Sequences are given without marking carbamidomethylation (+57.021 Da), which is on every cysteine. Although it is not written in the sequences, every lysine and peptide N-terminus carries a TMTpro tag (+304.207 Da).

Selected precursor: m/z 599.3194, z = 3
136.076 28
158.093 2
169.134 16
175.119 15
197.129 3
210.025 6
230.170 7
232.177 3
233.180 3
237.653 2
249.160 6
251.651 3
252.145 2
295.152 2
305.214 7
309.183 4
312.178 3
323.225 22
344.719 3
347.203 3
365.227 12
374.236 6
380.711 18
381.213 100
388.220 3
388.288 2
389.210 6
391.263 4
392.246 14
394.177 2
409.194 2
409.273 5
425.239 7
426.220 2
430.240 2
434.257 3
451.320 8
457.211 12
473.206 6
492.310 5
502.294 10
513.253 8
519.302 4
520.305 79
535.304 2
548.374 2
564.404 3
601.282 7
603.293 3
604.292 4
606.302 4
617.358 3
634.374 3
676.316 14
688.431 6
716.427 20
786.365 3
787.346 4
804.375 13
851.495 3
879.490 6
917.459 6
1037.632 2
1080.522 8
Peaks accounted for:
y1+ 175.119
y2+ 312.178
y3+ 426.220
y4+ 513.253
y5+ 676.316
y6+ 804.375
y7+ 917.459
y8+ 1080.522
b1+ 392.246
b2+ 520.305
b3+ 617.358
b4+ 716.427
b5+ 879.490
y1-NH3+ 158.093
y2-NH3+ 295.152
y3-NH3+ 409.194
y6-H2O+ 786.365
y6-NH3+ 787.346
y6-NH3++ 394.177
b2-H2O+ 502.294
a2+ 492.310
a4+ 688.431
a5+ 851.495
internal PV-CO 169.134
internal PV 197.129
imm Y 136.076
cleaved tag 305.214
Top hit: SQPVYIQYSNHR
Assignment confidence: 0.99
Modified residues: only the fixed ones
From protein: Polypyrimidine tract-binding protein 3 (Ptbp3, Q8BHD7)
Protein positions: 94-105
Neutral mass: 1794.936 Da
Order not shown by the fragments: none

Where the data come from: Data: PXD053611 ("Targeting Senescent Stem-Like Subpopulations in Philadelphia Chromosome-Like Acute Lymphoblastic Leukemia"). The sample comes from Mus musculus. The sample: run type: fraction series; material: leukemia cells from xenograft; health: CRLF2-rearranged Ph-like B-cell acute lymphoblastic leukemia; treatment: ruxolitinib in vivo; extract: TiO2 phosphopeptide enrichment; mixed channels: ruxolitinib 0, 3, 7, 28, 56 days in two xenograft models; fraction: 20. Digestion was done with trypsin. The mass spectrometer used was Q Exactive HF, with HCD as the fragmentation method.